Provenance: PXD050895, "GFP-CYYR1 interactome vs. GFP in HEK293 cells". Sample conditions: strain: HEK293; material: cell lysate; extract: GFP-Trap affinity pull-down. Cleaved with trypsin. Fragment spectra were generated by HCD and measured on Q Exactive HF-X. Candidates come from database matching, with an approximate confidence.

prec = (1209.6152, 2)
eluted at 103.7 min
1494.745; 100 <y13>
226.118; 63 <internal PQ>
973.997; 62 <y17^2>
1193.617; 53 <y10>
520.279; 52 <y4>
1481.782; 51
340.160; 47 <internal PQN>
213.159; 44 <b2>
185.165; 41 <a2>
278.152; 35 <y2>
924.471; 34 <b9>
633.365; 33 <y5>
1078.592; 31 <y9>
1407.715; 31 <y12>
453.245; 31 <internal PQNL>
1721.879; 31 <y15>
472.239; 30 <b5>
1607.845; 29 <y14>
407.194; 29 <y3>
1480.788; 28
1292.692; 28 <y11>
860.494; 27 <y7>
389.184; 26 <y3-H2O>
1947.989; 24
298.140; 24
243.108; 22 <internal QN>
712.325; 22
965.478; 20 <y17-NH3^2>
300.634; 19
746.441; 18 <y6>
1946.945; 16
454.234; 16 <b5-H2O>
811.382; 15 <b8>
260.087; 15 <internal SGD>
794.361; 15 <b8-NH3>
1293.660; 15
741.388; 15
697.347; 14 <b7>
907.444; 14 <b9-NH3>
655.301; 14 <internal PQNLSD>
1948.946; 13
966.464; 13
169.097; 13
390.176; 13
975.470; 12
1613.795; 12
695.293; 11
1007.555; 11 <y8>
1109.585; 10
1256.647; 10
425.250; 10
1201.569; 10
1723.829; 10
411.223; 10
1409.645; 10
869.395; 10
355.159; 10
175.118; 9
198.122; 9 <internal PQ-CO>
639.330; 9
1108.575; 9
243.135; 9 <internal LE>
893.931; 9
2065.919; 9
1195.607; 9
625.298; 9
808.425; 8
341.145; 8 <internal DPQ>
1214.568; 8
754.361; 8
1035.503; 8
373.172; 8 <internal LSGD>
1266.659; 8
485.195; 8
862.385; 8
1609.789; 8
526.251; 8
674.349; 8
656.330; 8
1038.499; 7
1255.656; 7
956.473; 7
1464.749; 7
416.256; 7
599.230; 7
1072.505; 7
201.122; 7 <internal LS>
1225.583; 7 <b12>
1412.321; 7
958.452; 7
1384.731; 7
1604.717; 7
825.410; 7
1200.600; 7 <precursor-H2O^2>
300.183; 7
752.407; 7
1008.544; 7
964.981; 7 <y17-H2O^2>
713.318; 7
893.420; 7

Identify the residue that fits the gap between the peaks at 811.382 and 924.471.
Peak-to-peak difference 113.089; matches leucine or isoleucine (L/I), residue mass 113.084.

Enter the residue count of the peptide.
The peptide is 22 residues long.

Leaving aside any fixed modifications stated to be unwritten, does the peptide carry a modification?
No modifications to list.

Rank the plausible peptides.
1. VLSGDPQNLSDVDAFNLLLEMK	near certain, 99%

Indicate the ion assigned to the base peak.
Ion y13 is the peak at m/z 1494.745: the last 13 residues (SDVDAFNLLLEMK), charge 1+.

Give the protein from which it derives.
TraB domain-containing protein (TRABD, Q9H4I3), residues 29 to 50.